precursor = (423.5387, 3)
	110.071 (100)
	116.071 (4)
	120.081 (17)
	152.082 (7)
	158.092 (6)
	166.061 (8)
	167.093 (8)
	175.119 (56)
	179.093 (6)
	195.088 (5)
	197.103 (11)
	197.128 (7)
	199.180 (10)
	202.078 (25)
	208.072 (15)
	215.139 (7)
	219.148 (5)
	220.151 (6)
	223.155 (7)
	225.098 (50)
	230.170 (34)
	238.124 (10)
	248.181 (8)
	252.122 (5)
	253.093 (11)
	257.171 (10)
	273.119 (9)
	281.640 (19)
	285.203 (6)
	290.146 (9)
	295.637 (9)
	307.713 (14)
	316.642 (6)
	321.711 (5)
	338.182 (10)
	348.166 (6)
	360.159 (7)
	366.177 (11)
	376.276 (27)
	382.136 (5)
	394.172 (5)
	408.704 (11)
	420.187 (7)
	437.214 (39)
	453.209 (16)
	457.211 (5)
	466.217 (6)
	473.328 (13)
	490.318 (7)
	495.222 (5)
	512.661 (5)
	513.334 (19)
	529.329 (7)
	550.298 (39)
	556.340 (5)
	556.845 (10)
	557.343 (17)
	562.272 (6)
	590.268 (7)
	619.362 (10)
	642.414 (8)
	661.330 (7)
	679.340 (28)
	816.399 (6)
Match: SHIDHEIFDR - 99%
Error: -0.2 ppm
Bond coverage: 8 of 9
Protein match: 3'-phosphate/5'-hydroxy nucleic acid ligase (EU348_13455, A0A411DPA7)
Precursor neutral mass: 1267.594 Da
Order not shown by the fragments: S1-H2
Peak labels:
110.071 imm(H)
120.081 imm(F)
158.092 y1-NH3
175.119 y1
197.103 a2
225.098 b2
253.093 int DH
273.119 y2-NH3
290.146 y2
295.637 b5++
338.182 b3
360.159 b6++
366.177 int HID
382.136 int DHE
408.704 y6++
420.187 y3-NH3
437.214 y3
453.209 b4
457.211 y7-H2O++
466.217 y7++
495.222 int IDHE
550.298 y4
562.272 a5
590.268 b5
661.330 y5-H2O
679.340 y5
816.399 y6

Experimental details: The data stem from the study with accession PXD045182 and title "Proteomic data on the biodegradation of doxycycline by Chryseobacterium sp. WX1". The sample originates from Chryseobacterium sp. P567. Digestion was done with trypsin. Data were collected with HCD fragmentation on Orbitrap Exploris 480.